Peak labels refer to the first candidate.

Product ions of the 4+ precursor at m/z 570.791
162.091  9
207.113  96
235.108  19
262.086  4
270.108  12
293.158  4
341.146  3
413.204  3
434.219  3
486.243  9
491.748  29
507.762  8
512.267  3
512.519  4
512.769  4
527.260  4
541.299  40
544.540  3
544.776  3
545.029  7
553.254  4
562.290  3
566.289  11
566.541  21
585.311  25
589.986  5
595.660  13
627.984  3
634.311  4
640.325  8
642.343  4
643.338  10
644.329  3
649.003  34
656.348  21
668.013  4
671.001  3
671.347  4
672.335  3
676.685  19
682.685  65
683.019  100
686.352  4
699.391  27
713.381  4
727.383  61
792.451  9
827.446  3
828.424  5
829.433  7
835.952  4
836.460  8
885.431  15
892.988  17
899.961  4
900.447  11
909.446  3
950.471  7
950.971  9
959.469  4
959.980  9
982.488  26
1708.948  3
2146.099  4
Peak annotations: y4+ (434.219); y6+ (672.335); y7+ (828.424); y13++ (792.451); y14++ (835.952); y15++ (892.988); y15+++ (595.660); y16+++ (649.003); y17+++ (682.685); y17++++ (512.267); b2+ (235.108); y14-NH3++ (827.446); a2+ (207.113); precursor-H2O++++ (566.289); precursor-NH3++++ (566.541); y17++++ M+1 (512.519); y17++++ M+2 (512.769); y17+++ M+1 (683.019)
Candidate sequences: {"SFTC[Carbamidomethyl]NSHLVRHLRTHTGEK": 0.90}
Share of listed intensity explained: 47%
From protein: Zinc finger protein 202 (ZNF202, O95125)
Protein positions: 405-423
Probably mixed in: RQSNVAAPGDATPPAEK (3+, m/z 570.29): b4+ (486.243); y5+ (541.299); b5+ (585.311); y6+ (642.343); b6+ (656.348); y7+ (713.381); b7+ (727.383); y9+ (885.431); y10+ (982.488)

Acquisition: Organism(s): Homo sapiens. Recorded for this sample: strain: U2OS; treatment: hydroxyurea; time: 2 h; extract: His10-SUMO-2 conjugate purification (denaturing). Proteolysis was carried out with trypsin. How were the ions fragmented? By HCD.